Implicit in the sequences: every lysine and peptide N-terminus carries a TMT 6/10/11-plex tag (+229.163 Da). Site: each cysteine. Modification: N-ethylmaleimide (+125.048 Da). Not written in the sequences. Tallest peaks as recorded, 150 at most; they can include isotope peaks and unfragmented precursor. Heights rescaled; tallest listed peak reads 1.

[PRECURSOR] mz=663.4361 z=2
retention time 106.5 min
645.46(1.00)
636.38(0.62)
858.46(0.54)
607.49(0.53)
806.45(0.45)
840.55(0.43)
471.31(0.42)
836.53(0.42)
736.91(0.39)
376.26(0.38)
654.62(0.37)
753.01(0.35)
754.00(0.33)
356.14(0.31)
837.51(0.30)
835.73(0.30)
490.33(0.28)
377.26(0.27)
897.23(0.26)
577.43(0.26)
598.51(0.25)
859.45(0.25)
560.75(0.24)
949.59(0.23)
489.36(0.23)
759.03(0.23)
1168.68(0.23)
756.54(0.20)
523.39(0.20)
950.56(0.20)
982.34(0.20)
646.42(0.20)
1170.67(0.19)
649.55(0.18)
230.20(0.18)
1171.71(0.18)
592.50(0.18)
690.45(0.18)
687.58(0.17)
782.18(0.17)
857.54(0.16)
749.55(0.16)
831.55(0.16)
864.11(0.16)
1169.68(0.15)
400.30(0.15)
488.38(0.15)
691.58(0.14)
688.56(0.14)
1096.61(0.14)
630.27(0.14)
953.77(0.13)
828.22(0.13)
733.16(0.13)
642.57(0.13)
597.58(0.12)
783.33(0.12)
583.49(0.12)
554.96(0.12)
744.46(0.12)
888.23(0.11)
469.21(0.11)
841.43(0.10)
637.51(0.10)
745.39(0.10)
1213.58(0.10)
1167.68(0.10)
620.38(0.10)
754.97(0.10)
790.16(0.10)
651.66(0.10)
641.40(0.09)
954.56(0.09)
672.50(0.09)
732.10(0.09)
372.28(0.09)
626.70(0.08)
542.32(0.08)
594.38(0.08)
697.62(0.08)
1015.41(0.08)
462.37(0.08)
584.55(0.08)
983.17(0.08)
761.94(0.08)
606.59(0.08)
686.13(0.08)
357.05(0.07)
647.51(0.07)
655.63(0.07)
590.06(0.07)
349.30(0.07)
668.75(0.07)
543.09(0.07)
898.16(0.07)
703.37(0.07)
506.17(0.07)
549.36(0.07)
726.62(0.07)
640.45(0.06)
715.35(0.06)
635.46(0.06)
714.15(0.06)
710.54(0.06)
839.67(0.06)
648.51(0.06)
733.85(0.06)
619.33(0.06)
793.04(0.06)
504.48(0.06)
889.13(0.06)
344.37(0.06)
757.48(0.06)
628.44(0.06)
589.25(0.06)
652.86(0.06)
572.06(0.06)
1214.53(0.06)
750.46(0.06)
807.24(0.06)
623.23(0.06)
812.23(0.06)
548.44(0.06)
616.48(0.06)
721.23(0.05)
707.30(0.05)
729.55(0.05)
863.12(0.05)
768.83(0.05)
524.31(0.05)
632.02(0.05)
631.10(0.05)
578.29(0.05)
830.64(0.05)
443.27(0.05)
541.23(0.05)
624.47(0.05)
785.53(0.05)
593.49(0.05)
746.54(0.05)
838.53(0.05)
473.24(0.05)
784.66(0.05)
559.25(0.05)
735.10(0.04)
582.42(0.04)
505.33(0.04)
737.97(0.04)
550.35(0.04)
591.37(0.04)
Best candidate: FLSLFLK
Est. probability: 0.50
Other candidates: FLSIFLK [0.50]
These differ only by I and L, which have the same mass.
Measured neutral mass: 1324.858 Da
Annotated peaks for the leading candidate: 376.26 -> y1, 489.36 -> y2, 636.38 -> y3, 749.55 -> y4, 836.53 -> y5, 949.59 -> y6, 377.26 -> b1, 490.33 -> b2, 577.43 -> b3, 690.45 -> b4, 471.31 -> y2-H2O, 559.25 -> b3-H2O, 672.50 -> b4-H2O, 349.30 -> a1, 462.37 -> a2, 549.36 -> a3, 654.62 -> p-H2O(2+), 578.29 -> b3+i, 637.51 -> y3+i, 750.46 -> y4+i

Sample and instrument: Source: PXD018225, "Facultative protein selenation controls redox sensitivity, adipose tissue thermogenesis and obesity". The sample is from Mus musculus. Digestion: trypsin. Instrument: LTQ Orbitrap Velos, CID. Fragment masses are of low resolution, good to about 0.5 m/z.